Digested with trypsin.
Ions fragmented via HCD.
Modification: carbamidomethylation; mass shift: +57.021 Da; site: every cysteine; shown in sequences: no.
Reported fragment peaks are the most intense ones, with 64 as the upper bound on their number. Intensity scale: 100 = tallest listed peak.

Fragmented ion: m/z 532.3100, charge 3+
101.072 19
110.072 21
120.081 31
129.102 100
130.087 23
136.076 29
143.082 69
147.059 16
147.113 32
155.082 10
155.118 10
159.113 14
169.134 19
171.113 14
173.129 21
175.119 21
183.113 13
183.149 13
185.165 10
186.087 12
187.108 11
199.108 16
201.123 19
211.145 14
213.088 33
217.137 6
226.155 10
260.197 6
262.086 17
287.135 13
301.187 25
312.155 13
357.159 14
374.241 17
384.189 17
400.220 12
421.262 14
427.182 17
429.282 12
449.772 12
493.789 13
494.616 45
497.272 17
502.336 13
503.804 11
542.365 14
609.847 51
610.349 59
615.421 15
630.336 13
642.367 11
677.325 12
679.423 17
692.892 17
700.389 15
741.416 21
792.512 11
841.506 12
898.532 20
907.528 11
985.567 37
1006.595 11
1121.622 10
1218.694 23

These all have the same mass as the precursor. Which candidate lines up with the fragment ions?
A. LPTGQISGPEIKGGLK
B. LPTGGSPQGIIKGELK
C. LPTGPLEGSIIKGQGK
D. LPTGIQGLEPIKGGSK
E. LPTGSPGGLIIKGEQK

Answer: A

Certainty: high
Marked peaks: imm. Q at 101.072, y1-H2O at 129.102, y1-NH3 at 130.087, y1 at 147.113, y3++ at 159.113, a2 at 183.149, b2 at 211.145, y2 at 260.197, int. TGQ at 287.135, y4 at 374.241, int. PTGQ at 384.189, int. TGQI at 400.220, y8++ at 421.262, y9++ at 449.772, y15+++ at 494.616, b5 at 497.272, y5 at 502.336, b6 at 610.349, y6 at 615.421, y13++ at 642.367, y14++ at 692.892, y15++ at 741.416, y8 at 841.506, y9 at 898.532, y10 at 985.567